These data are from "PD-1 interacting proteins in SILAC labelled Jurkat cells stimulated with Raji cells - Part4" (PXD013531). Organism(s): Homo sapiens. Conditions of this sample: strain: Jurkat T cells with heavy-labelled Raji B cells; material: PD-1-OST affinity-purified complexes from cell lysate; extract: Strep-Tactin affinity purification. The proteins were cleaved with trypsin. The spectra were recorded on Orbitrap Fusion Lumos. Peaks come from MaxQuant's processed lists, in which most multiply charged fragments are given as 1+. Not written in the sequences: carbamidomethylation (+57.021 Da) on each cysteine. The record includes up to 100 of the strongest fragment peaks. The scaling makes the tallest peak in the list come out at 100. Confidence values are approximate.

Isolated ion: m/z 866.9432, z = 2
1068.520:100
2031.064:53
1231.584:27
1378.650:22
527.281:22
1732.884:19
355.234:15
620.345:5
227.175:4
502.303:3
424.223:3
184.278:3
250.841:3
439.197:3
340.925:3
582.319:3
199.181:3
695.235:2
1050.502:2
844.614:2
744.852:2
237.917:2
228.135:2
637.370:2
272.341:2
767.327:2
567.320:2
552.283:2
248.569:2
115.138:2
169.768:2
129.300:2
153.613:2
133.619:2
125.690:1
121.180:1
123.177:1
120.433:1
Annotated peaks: 199.181: a2 | 227.175: b2 | 355.234: b3 | 439.197: QFY internal | 502.303: b4 | 527.281: y5 | 552.283: LQFY internal | 744.852: y13-H2O²⁺ | 1050.502: y10-H2O | 1068.520: y10 | 1231.584: y11 | 1378.650: y12 | 1732.884: precursor
Putative peptide: LLQFYPSLEDPASSR[Label:13C(6)15N(4)], very likely
Modified residues: a heavy SILAC label on R15; Elemental formula: C72[13C]6H119N15[15N]4O25; Calculated mass: 1731.8707 Da; Bond coverage: 5 of 14; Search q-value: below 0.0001; Protein's organism: Homo sapiens; Neutral mass: 1731.872 Da; Order not shown by the fragments: P6-D10, P11-R15